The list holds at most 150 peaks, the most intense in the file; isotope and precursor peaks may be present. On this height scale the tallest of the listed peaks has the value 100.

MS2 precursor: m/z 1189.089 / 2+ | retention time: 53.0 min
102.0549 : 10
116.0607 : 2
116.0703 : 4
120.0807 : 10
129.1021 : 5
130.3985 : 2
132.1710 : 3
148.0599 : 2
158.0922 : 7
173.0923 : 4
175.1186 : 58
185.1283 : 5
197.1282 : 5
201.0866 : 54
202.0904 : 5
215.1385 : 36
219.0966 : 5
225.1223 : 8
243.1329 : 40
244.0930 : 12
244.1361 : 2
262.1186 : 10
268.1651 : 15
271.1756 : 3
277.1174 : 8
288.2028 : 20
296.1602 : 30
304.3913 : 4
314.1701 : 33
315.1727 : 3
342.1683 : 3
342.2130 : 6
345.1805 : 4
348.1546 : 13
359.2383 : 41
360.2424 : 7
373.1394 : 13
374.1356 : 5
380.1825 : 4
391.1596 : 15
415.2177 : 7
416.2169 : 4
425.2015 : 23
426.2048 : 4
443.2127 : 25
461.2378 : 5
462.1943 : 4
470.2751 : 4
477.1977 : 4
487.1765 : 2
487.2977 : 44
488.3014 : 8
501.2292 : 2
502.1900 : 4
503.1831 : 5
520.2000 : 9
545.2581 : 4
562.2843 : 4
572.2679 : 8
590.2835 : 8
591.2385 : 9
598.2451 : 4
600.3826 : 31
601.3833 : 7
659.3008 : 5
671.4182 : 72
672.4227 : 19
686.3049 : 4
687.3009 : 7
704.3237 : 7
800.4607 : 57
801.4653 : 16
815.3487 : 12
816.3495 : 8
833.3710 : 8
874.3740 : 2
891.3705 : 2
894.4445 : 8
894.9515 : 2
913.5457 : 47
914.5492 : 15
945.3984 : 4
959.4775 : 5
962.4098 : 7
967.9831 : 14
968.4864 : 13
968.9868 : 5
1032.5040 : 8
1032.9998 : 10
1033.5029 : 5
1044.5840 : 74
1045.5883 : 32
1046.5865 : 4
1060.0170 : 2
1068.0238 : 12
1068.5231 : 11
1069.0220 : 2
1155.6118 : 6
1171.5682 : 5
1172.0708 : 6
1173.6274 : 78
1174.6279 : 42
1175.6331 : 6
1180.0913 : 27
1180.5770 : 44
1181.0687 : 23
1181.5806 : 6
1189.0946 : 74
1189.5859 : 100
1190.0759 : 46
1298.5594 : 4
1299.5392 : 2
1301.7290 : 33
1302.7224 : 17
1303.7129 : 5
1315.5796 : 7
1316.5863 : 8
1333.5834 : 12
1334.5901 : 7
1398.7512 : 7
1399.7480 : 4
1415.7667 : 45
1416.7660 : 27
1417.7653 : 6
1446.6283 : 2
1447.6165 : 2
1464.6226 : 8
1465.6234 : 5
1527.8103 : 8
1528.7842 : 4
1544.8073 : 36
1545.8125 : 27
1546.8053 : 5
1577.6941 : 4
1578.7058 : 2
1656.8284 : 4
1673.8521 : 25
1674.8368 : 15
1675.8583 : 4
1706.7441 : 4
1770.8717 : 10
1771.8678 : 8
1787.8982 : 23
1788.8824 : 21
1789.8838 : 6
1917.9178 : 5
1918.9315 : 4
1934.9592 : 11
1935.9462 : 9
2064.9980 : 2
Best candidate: unidentified
Precursor neutral mass: 2376.163 Da

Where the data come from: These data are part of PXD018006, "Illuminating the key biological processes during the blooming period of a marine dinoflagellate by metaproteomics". Derived from Prorocentrum donghaiense. Conditions of this sample: material: cells (field phytoplankton); setting: coastal sea, dinoflagellate bloom area; extract: tryptic peptides, high-pH reversed-phase fraction. Protein digestion was performed with trypsin. Mass spectrometer: Q Exactive HF. Fragmentation method: HCD.